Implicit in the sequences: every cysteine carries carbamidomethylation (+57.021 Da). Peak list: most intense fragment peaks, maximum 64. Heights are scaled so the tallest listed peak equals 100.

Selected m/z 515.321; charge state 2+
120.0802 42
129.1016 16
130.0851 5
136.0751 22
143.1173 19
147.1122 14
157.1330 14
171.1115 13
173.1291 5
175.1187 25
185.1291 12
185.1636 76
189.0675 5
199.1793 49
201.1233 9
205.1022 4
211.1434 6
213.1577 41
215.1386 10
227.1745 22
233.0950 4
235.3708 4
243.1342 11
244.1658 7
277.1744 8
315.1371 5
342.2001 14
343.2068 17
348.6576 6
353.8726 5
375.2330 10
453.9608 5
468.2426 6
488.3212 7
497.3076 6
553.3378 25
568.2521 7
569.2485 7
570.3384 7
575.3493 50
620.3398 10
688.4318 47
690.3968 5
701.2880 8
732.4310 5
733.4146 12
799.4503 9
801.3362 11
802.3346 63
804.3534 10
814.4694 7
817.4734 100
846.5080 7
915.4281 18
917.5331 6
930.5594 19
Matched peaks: 173.1291 internal IS-CO, 175.1187 y1+, 185.1636 a2+, 199.1793 internal LL-CO, 201.1233 internal IS, 213.1577 b2+, 215.1386 internal LE-CO, 227.1745 internal LL, 243.1342 internal LE, 342.2001 b3+, 375.2330 y3+, 488.3212 y4+, 575.3493 y5+, 688.4318 y6+, 817.4734 y7+, 930.5594 y8+
Top candidate: VLEISLLSR
Assignment confidence: very strong
Alternative assignments: none
Mods: none
Theoretical neutral mass: 1028.6230 Da
Backbone bonds with an ion: 7 of 8
Protein: Ras modification protein ERF4 (CELE_Y57G11C.33, Q9U204)
Organism: Caenorhabditis elegans
Precursor neutral mass: 1028.627 Da
Residues whose order the peaks leave open: L7-S8

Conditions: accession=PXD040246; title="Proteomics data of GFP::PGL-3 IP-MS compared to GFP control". The analysed material came from Caenorhabditis elegans. Recorded for this sample: material: embryos; treatment: heat stress (26 °C); extract: GFP-Trap immunoprecipitation. Peptides were produced with trypsin as the protease. Spectra from Orbitrap Exploris 480, fragmentation method HCD.